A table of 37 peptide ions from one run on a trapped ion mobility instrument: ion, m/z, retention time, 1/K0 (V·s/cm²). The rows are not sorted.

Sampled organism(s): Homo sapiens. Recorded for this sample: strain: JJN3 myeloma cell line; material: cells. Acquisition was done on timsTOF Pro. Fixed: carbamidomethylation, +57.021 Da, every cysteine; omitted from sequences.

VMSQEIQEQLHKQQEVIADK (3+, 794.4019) RT 68.7 min; 1/K0 = 0.981
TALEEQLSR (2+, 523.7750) RT 45.6 min; 1/K0 = 0.841
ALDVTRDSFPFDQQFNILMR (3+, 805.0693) RT 105.7 min; 1/K0 = 0.933
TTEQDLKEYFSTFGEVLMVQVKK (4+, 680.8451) RT 107.8 min; 1/K0 = 0.910
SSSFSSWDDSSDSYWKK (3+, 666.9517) RT 72.3 min; 1/K0 = 0.880
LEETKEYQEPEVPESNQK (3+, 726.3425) RT 49.1 min; 1/K0 = 0.857
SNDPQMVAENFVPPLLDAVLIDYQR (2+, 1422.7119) RT 118.5 min; 1/K0 = 1.408
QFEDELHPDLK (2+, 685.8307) RT 60.0 min; 1/K0 = 0.972
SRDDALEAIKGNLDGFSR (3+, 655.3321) RT 79.1 min; 1/K0 = 0.911
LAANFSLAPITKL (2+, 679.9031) RT 97.3 min; 1/K0 = 0.961
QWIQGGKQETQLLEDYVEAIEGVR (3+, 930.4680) RT 109.6 min; 1/K0 = 1.014
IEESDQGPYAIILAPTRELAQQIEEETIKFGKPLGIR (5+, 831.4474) RT 114.4 min; 1/K0 = 1.033
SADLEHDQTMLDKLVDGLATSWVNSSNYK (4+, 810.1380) RT 111.4 min; 1/K0 = 1.005
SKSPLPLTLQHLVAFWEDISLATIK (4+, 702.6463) RT 118.6 min; 1/K0 = 0.950
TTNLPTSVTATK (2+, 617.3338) RT 46.2 min; 1/K0 = 0.894
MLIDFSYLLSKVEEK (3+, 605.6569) RT 108.9 min; 1/K0 = 0.904
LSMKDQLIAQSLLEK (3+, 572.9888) RT 84.9 min; 1/K0 = 0.792
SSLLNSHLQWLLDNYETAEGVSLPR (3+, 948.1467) RT 107.3 min; 1/K0 = 1.003
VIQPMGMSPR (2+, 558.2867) RT 52.9 min; 1/K0 = 0.870
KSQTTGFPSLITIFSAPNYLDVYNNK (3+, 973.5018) RT 110.6 min; 1/K0 = 1.015
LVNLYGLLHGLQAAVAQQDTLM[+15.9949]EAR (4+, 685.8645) RT 111.8 min; 1/K0 = 0.950
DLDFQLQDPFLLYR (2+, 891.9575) RT 111.8 min; 1/K0 = 1.082
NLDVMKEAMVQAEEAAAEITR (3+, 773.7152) RT 110.3 min; 1/K0 = 1.021
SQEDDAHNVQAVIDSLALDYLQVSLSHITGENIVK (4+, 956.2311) RT 118.1 min; 1/K0 = 1.114
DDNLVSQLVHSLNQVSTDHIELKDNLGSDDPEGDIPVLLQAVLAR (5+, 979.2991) RT 118.6 min; 1/K0 = 1.141
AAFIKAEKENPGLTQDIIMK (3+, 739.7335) RT 70.7 min; 1/K0 = 0.926
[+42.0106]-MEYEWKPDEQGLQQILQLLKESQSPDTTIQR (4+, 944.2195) RT 114.2 min; 1/K0 = 1.095
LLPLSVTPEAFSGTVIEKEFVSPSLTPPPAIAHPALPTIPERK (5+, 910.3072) RT 108.1 min; 1/K0 = 1.084
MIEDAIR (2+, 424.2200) RT 45.6 min; 1/K0 = 0.761
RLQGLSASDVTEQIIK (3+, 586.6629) RT 76.6 min; 1/K0 = 0.801
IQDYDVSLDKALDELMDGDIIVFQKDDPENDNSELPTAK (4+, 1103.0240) RT 113.6 min; 1/K0 = 0.996
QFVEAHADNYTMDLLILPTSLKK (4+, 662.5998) RT 97.1 min; 1/K0 = 0.941
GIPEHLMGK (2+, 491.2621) RT 44.3 min; 1/K0 = 0.825
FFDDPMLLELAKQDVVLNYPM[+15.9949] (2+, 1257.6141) RT 113.5 min; 1/K0 = 1.305
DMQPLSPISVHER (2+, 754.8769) RT 62.6 min; 1/K0 = 0.971
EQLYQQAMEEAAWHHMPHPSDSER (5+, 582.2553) RT 79.2 min; 1/K0 = 0.856
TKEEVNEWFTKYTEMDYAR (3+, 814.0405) RT 86.9 min; 1/K0 = 0.928